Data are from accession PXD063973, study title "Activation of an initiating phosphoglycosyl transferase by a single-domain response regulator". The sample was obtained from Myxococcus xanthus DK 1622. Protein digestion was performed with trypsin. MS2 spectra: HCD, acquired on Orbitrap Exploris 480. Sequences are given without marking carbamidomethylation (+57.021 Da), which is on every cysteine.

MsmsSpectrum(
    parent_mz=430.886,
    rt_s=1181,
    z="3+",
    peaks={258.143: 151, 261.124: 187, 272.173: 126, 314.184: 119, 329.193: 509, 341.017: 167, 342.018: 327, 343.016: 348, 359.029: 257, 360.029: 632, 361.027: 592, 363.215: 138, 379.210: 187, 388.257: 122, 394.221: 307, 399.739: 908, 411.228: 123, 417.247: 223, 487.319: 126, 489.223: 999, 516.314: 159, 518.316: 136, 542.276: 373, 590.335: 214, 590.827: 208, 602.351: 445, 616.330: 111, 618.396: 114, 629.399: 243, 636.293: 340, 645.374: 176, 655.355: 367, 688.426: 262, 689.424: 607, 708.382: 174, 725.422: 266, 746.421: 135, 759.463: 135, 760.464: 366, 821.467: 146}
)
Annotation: y2 +PR = 272.173, y3 +G = 329.193, y4 +C = 489.223, y5 +F = 636.293, b4 = 379.210, b5 +Y = 542.276, b6 +L = 655.355
Best candidate: VAHAYLFCGPR
Match probability: 99%
Not ruled out: -
PTMs: only the fixed ones; Matched intensity: 25%; Bonds covered: 6 of 10; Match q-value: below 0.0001; From protein: DNA polymerase III subunit gamma/tau (dnaX, Q1DAZ7); Position in protein: 37-47; Species: Myxococcus xanthus; Stretches of unproven order: V1-A4, P10-R11